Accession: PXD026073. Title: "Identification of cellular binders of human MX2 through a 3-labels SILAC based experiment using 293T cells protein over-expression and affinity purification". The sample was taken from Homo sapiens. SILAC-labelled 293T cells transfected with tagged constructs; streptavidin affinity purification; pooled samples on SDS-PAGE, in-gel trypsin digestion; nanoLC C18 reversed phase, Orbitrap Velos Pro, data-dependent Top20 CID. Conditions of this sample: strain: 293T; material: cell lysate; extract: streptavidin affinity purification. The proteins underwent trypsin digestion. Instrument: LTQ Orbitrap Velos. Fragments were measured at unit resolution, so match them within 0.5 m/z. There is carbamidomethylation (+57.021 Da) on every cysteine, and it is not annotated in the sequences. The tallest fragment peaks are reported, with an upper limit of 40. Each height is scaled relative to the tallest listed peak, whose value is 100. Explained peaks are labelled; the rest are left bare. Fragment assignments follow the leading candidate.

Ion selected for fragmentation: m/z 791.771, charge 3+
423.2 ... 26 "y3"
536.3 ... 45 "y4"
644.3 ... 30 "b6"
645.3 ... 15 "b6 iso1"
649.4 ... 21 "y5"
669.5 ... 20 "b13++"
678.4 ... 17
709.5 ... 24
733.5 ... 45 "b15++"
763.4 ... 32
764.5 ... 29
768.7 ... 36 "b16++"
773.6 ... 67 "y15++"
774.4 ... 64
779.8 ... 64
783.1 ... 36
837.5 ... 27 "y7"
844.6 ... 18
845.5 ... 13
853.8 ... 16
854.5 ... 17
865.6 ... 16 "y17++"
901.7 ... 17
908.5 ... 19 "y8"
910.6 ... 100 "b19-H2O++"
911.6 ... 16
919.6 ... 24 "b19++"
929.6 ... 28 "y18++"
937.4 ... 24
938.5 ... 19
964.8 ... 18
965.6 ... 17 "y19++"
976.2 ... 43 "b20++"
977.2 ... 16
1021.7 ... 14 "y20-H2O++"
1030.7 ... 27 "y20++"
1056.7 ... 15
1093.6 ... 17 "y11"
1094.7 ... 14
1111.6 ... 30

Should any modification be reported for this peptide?
Yes, it is modified: a heavy SILAC label on R23.

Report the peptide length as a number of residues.
Residues: 23.

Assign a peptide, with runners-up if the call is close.
NAQMAQSPILLLGGAASTLLQNR[Label:13C(6)]
Estimated confidence: very strong
Lower-ranked matches: none found

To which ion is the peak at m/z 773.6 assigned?
The ion observed at m/z 773.6 is y15++. It represents the last 15 residues (ILLLGGAASTLLQNR), charge 2+.